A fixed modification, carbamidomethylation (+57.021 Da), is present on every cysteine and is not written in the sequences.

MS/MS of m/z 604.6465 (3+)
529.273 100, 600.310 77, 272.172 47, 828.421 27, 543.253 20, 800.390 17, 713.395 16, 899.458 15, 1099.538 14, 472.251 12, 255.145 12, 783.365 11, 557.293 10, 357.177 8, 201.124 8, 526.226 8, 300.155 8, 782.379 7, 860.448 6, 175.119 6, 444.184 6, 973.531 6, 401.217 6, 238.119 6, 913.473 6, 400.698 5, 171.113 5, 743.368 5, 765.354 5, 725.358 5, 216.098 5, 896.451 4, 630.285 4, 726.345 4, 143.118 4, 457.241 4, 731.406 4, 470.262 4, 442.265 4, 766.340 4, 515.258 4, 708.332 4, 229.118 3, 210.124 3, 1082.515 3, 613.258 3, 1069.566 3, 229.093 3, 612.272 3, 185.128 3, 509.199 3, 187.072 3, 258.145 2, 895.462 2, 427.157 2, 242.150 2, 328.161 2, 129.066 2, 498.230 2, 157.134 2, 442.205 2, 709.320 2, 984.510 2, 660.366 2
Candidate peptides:
  TNNNVSLGLADLAGAEPR [0.99]
Calculated monoisotopic mass: 1810.9173 Da | Cleavages seen: 15 of 17 | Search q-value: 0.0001 | Protein: Photosystem II extrinsic protein V (psbV, Q55013) | Species: Synechocystis sp. | Measured neutral mass: 1810.918 Da
Fragment ions:
529.273 100 [y5], 600.310 77 [y6], 272.172 47 [y2], 828.421 27 [y8], 543.253 20 [b5], 800.390 17 [b8], 713.395 16 [y7], 899.458 15 [y9], 1099.538 14 [b11], 472.251 12 [y4], 255.145 12 [y2-NH3], 783.365 11 [b8-NH3], 557.293 10 [?], 357.177 8 [internal GLAD], 201.124 8 [internal SL], 526.226 8 [b5-NH3], 300.155 8 [internal LAD], 782.379 7 [b8-H2O], 860.448 6 [?], 175.119 6 [y1], 444.184 6 [b4], 973.531 6 [?], 401.217 6 [y3], 238.119 6 [?], 913.473 6 [b9], 400.698 5 [?], 171.113 5 [internal LG], 743.368 5 [b7], 765.354 5 [?], 725.358 5 [b7-H2O], 216.098 5 [b2], 896.451 4 [b9-NH3], 630.285 4 [b6], 726.345 4 [b7-NH3], 143.118 4 [internal LG-CO], 457.241 4 [?], 731.406 4 [?], 470.262 4 [?], 442.265 4 [?], 766.340 4 [?], 515.258 4 [a5], 708.332 4 [?], 229.118 3 [internal DL], 210.124 3 [?], 1082.515 3 [b11-NH3], 613.258 3 [b6-NH3], 1069.566 3 [y11], 229.093 3 [internal NN], 612.272 3 [b6-H2O], 185.128 3 [internal LA], 509.199 3 [?], 187.072 3 [internal AD], 258.145 2 [internal SLG], 895.462 2 [b9-H2O], 427.157 2 [b4-NH3], 242.150 2 [internal GLA], 328.161 2 [internal NNV], 129.066 2 [internal AG], 498.230 2 [?], 157.134 2 [internal LA-CO], 442.205 2 [internal NNNV], 709.320 2 [?], 984.510 2 [b10], 660.366 2 [?]

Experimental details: Organism of origin: Synechocystis sp. PCC 6803 substr. GT-I. The digest was prepared with trypsin. Instrument used: Q Exactive HF. Fragmentation used: HCD.